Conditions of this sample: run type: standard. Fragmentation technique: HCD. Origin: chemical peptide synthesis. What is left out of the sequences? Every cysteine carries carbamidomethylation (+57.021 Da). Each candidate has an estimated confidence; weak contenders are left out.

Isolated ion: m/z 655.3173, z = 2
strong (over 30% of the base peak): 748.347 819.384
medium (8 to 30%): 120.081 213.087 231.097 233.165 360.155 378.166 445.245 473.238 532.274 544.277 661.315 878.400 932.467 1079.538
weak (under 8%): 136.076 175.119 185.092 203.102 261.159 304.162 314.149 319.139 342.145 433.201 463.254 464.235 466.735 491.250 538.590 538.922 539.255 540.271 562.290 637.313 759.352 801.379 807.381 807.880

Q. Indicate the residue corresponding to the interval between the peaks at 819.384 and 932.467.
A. The gap amounts to 113.083; the matching residue is leucine or isoleucine (L/I) at residue mass 113.084.

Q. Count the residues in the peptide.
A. The peptide has 11 residues.

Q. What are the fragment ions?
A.
120.081,F immonium
175.119,y1
203.102,a2
213.087,b2-H2O
231.097,b2
233.165,int. FI-CO
261.159,int. FI
304.162,y2
360.155,b3-H2O
378.166,b3
433.201,y3
463.254,a4
466.735,y8²⁺
473.238,b4-H2O
491.250,b4
532.274,y4
540.271,y9²⁺
544.277,b5-H2O
562.290,b5
661.315,y5
748.347,y6
801.379,y7-H2O
819.384,y7
932.467,y8
1079.538,y9

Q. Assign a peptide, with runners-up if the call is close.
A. ETFIASEVEER
Est. probability: 0.99

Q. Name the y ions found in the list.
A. y1, y2, y3, y4, y5, y6, y7, y8 and y9.